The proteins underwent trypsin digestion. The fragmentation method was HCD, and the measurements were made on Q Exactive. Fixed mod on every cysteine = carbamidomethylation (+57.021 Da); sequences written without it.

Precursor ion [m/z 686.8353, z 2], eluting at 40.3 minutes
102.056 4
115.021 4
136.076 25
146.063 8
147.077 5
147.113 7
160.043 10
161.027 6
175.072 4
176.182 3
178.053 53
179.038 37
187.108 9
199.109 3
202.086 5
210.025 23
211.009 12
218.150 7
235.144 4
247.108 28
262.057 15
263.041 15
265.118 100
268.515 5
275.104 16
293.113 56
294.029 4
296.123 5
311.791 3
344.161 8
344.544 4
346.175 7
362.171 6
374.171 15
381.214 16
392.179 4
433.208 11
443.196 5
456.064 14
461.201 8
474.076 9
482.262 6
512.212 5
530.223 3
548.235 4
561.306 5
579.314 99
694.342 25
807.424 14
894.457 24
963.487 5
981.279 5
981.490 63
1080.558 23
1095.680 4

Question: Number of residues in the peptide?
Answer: The peptide has 12 residues.

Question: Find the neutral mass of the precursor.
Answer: Take the m/z, subtract 1.00728, multiply what remains by 2, and you get 1371.656 Da.

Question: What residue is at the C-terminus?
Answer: Lysine (K)

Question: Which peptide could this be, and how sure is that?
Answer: {"EYVSSIDPTYAK": "99%"}

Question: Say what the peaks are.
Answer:
102.056,a1
136.076,immonium Y
147.077,int. SS-CO
147.113,y1
175.072,int. SS
187.108,int. VS
199.109,int. PT
218.150,y2
265.118,a2
275.104,b2-H2O
293.113,b2
344.161,int. PTY-H2O
362.171,int. PTY
374.171,b3-H2O
381.214,y3
392.179,b3
433.208,int. PTYA
461.201,b4-H2O
482.262,y4
548.235,b5-H2O
561.306,y5-H2O
579.314,y5
694.342,y6
807.424,y7
894.457,y8
963.487,y9-H2O
981.490,y9
1080.558,y10

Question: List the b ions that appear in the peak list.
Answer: b2 and b3.

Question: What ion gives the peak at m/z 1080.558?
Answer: Ion y10 is the peak at m/z 1080.558: the last 10 residues (VSSIDPTYAK), charge 1+.